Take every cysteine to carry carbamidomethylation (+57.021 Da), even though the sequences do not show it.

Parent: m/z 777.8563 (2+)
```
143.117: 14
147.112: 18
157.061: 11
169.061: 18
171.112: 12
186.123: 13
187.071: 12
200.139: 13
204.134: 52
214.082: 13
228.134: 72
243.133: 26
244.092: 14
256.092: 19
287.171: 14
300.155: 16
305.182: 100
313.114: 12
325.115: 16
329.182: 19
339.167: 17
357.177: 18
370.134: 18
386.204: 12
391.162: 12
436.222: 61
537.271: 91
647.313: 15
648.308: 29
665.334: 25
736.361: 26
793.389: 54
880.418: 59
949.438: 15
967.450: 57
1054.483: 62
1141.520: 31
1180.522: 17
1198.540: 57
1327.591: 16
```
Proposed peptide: GGLEGSSSSGAQTMTGK (0.99)
Chemical formula: C60H103N19O27S
Theoretical neutral mass: 1553.6992 Da
Mass error: -0.7 ppm
Backbone bonds with an ion: 14 of 16
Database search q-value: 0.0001
Precursor neutral mass: 1553.698 Da
Order not shown by the fragments: G1-L3
Peaks accounted for:
143.117	int GL-CO
147.112	y1
169.061	int EG-H2O
171.112	int GL
186.123	y2-H2O
187.071	int EG
200.139	a3
204.134	y2
228.134	b3
243.133	int LE
287.171	y3-H2O
300.155	int GLE
305.182	y3
329.182	a4
339.167	b4-H2O
357.177	b4
391.162	int TMTG
436.222	y4
537.271	y5
647.313	y6-H2O
648.308	y6-NH3
665.334	y6
736.361	y7
793.389	y8
880.418	y9
949.438	y10-H2O
967.450	y10
1054.483	y11
1141.520	y12
1180.522	y13-H2O
1198.540	y13
1327.591	y14

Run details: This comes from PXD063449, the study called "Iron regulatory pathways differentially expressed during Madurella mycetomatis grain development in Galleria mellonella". This one is from Madurella mycetomatis. Sample conditions: strain: MM55; material: mycelia; treatment: iron limitation; time: 7 days; medium: iron-deplete yeast nitrogen base with glucose and glutamine, pH 6.5; extract: SDS lysate, FASP tryptic digest. For digestion, trypsin was used. Spectra were recorded on Q Exactive using HCD fragmentation.